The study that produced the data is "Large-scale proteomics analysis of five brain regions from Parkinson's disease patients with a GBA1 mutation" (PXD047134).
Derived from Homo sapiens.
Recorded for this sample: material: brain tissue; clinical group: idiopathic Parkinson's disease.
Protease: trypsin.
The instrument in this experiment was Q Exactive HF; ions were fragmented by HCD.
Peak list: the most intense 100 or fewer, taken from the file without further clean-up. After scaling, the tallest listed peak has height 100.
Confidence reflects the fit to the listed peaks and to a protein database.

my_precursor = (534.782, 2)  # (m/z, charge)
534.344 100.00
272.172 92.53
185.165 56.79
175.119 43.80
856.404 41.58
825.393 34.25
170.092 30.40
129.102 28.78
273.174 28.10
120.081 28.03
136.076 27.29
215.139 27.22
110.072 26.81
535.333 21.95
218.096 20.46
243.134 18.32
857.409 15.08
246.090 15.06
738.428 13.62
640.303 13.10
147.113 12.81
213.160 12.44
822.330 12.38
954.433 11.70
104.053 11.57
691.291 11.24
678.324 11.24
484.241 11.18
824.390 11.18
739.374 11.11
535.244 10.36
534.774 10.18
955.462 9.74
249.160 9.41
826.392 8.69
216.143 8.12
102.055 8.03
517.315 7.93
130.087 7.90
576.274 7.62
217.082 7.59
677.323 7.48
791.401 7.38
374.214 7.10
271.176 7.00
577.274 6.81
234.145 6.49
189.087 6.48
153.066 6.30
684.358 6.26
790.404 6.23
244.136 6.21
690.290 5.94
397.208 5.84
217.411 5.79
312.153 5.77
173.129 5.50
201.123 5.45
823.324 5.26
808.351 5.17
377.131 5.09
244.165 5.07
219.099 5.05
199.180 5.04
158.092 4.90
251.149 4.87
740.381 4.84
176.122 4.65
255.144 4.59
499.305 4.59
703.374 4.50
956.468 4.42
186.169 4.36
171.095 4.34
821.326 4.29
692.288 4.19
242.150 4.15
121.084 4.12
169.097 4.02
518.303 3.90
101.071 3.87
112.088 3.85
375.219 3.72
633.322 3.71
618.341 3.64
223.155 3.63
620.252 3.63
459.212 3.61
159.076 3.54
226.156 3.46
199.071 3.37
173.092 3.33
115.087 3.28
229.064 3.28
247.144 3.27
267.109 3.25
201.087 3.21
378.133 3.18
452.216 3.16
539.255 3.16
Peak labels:
- 129.10: y(1)-H2O
- 130.09: y(1)-NH3
- 136.08: imm(Y)
- 147.11: y(1)
- 185.17: a(2)
- 186.17: a(2) 13C
- 213.16: b(2)
- 234.15: y(2)
- 397.21: y(3)
- 484.24: y(4)
- 684.36: y(6)
- 856.40: y(8)
- 857.41: y(8) 13C
Match: LVGDTVSYSK (confidence 99%)
Backbone bonds with an ion: 6 of 9 | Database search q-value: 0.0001 | Protein match: Sodium-dependent phosphate transporter 2 (SLC20A2, Q08357) | Organism: Homo sapiens | Neutral mass: 1067.549 Da